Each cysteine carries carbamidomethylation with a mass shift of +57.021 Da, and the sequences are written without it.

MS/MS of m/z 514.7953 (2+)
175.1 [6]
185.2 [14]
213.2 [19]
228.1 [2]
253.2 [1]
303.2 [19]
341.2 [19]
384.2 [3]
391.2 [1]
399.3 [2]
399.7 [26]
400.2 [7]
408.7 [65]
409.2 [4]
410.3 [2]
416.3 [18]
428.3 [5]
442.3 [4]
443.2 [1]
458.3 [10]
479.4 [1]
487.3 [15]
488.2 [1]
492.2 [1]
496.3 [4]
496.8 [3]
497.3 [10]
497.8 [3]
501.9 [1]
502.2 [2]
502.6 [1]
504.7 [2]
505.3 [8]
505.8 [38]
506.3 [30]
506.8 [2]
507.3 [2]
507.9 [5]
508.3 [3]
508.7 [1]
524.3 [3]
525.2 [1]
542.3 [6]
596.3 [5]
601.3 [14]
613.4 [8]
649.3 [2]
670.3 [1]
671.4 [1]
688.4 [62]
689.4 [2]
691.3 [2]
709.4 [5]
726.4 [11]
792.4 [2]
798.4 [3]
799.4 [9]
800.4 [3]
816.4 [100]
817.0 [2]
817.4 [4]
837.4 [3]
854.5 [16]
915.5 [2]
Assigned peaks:
| m/z | ion |
|---|---|
| 816.4 | y7 |
| 408.7 | y7++ |
| 688.4 | y6 |
| 505.8 | parent-H2O++ |
| 399.7 | y7-H2O++ |
| 303.2 | y2 |
| 213.2 | b2 |
| 341.2 | b3 |
| 416.3 | y3 |
| 854.5 | b8 |
| 487.3 | y4 |
| 185.2 | a2 |
| 601.3 | y5 |
| 726.4 | b7 |
| 458.3 | y8++ |
| 799.4 | y7-NH3 |
| 613.4 | b6 |
| 175.1 | y1 |
| 542.3 | b5 |
| 596.3 | b6-NH3 |
| 709.4 | b7-NH3 |
| 428.3 | b4 |
| 800.4 | y7-NH3 isotope |
| 798.4 | y7-H2O |
| 837.4 | b8-NH3 |
| 524.3 | b5-H2O |
| 689.4 | y6 isotope |
| 915.5 | y8 |
| 488.2 | y4 isotope |
Rank 1: IVQSNAIQR
Confidence: confident
Not ruled out: -
PTMs: none | Elemental formula: C43H77N15O14 | Calculated monoisotopic mass: 1027.5774 Da | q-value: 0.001 | Precursor neutral mass: 1027.576 Da | Residues the ladder does not order: none

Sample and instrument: Chloroform/methanol/water homogenization, SDS-PAGE, each lane cut into 10 sections, in-gel DTT/iodoacetamide reduction-alkylation and trypsin digestion; nanoLC C18 PepMap 90 min gradient, Orbitrap Fusion, ion-trap CID MS2 top-speed. The proteins underwent trypsin digestion. The fragment scans are low resolution (about ±0.5 m/z).